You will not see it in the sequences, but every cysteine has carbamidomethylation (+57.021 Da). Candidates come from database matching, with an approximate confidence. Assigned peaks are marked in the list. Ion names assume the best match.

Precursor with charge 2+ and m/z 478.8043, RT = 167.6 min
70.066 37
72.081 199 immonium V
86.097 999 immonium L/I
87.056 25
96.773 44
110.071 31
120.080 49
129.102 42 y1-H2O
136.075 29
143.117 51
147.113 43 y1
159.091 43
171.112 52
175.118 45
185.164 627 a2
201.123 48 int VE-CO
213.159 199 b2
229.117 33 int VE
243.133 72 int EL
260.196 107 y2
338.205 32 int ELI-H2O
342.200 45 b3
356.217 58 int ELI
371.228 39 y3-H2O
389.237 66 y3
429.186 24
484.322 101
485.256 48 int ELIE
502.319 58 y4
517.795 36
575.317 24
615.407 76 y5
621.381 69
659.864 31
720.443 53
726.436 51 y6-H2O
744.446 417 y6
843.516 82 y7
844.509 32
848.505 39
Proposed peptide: LVELIELK (confidence 98%)
Modifications: none | Elemental formula: C45H81N9O13 | Mass error: -1.4 ppm | Explained intensity: 80% | Cleavages seen: 7 of 7 | Measured neutral mass: 955.594 Da | Order not shown by the fragments: none

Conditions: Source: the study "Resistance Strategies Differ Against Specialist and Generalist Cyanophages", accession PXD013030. Protein digestion was performed with trypsin. Acquisition details: instrument Q Exactive, fragmentation HCD.